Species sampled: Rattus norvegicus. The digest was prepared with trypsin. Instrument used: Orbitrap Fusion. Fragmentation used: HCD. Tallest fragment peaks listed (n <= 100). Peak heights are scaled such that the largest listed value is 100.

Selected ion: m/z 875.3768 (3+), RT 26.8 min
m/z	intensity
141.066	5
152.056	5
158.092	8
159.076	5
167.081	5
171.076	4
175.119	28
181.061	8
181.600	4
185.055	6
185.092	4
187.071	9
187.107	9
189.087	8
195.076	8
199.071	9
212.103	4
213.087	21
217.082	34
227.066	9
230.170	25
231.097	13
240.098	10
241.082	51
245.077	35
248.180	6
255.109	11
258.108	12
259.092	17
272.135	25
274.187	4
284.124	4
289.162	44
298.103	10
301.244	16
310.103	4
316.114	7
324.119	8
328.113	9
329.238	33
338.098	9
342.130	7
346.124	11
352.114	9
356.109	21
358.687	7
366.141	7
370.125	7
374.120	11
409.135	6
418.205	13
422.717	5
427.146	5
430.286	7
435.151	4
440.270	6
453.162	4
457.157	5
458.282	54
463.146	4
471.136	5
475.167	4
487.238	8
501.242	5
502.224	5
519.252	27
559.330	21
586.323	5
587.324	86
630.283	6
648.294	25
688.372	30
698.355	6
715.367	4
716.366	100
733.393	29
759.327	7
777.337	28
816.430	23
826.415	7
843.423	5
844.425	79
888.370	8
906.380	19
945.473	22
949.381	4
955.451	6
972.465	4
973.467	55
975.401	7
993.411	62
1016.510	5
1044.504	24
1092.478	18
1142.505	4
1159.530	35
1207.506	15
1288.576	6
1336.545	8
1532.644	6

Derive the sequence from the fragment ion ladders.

Taking the precursor at m/z 875.3768 with its charge of 3+, we get a neutral mass of 2623.109 Da.

Reading the y ions from the C-terminus, with water plus a proton (19.018) as the start:
y1 175.119: +156.101 = R
y2 289.162: +114.043 = N
y3 418.205: +129.043 = E
y4 519.252: +101.047 = T
y5 648.294: +129.042 = E
y6 777.337: +129.043 = E
y7 906.380: +129.043 = E
y8 993.411: +87.031 = S
y9 1092.478: +99.067 = V
y10 1207.506: +115.028 = D
y11 1336.545: +129.039 = E
From the last y ion to the intact peptide (MH+): 1287.57 = a gap (residues unknown)

b series from the N-terminal end, starting value H+ (1.007):
b1 329.238: +328.231 = V with the terminal +229.16
b2 458.282: +129.044 = E
b3 587.324: +129.042 = E
b4 716.366: +129.042 = E
b5 844.425: +128.059 = Q
b6 973.467: +129.042 = E
b7 1044.504: +71.037 = A
b8 1159.530: +115.026 = D
b9 1288.576: +129.046 = E
b11 1532.644: +244.068 = a gap that may be D + E (this step gives no order)

Sequence matched: (+229.16)-VEEEQEADEEDVSEEETENR (theoretical mass 2623.110 Da).

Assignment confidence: 99%
Peak assignments: b4 at 716.37; b3 at 587.32; b5 at 844.43; y8 at 993.41; b6 at 973.47; b2 at 458.28; EE-H2O internal at 241.08; y2 at 289.16; b8 at 1159.53; DE internal at 245.08; SE internal at 217.08; b1 at 329.24; a4 at 688.37; y6 at 777.34; y1 at 175.12; y4 at 519.25; y2-NH3 at 272.14; cleaved tag at 230.17; y5 at 648.29; b7 at 1044.50; a5 at 816.43; a6 at 945.47; DEE-H2O internal at 356.11; a3 at 559.33; ET-H2O internal at 213.09; y7 at 906.38; y9 at 1092.48; EE internal at 259.09; a1 at 301.24; y10 at 1207.51; ET internal at 231.10; y3 at 418.21; EQ internal at 258.11; DEE internal at 374.12; SEE internal at 346.12; EQ-H2O internal at 240.10; EAD-H2O internal at 298.10; DE-H2O internal at 227.07; SE-H2O internal at 199.07; SEE-H2O internal at 328.11; VS internal at 187.11; AD internal at 187.07; y11 at 1336.55; y7-H2O at 888.37; SE-CO internal at 189.09; y1-NH3 at 158.09; y6-H2O at 759.33; EAD internal at 316.11; a2 at 430.29; y8-H2O at 975.40; b5-H2O at 826.42; b2-H2O at 440.27; b9 at 1288.58; b6-H2O at 955.45; b4-H2O at 698.36; y5-H2O at 630.28; b11 at 1532.64; AD-CO internal at 159.08; y4-NH3 at 502.22; y4-H2O at 501.24; a7 at 1016.51; SEEE internal at 475.17; b8-NH3 at 1142.51